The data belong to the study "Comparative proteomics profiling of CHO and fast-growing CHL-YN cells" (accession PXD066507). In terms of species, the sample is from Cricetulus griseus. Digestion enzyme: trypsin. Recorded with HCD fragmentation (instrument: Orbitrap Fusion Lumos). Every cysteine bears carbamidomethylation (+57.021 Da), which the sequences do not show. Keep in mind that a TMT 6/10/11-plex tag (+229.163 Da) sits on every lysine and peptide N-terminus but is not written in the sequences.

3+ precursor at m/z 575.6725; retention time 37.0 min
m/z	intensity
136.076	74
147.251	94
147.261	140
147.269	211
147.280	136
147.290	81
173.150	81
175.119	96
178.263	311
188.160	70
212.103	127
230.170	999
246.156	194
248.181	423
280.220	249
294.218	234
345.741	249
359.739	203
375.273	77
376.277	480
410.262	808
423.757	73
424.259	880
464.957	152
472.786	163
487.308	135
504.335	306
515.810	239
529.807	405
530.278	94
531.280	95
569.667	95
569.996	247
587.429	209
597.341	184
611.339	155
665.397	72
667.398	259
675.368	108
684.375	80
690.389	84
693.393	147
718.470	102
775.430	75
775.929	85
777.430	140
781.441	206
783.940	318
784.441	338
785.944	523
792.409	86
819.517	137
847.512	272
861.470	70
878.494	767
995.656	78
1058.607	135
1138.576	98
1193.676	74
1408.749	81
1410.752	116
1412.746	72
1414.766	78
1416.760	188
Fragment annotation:
230.170 cleaved tag
424.259 b3 2+
878.494 y5
376.277 y1
529.807 b5 2+
504.335 y2
847.512 b3
667.398 y3
569.996 precursor-NH3 3+
294.218 b1 2+
587.429 b1
781.441 y4
359.739 b2 2+
472.786 b4 2+
611.339 b6 2+
819.517 a3
487.308 y2-NH3
1058.607 b5
212.103 int(PN)
675.368 b7 2+
718.470 b2
1138.576 y7
569.667 precursor-H2O 3+
136.076 immonium Y
861.470 y5-NH3
Best hit: KMEPNYQK [0.99]
Chemical formula: C69[13C]12H132N15[15N]3O20S
Calculated monoisotopic mass: 1723.9900 Da
Mass error: +3.3 ppm
Intensity explained: 51%
Cleavages seen: 7 of 7
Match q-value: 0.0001
Taxon: Cricetulus griseus
Precursor neutral mass: 1723.996 Da
Stretches of unproven order: none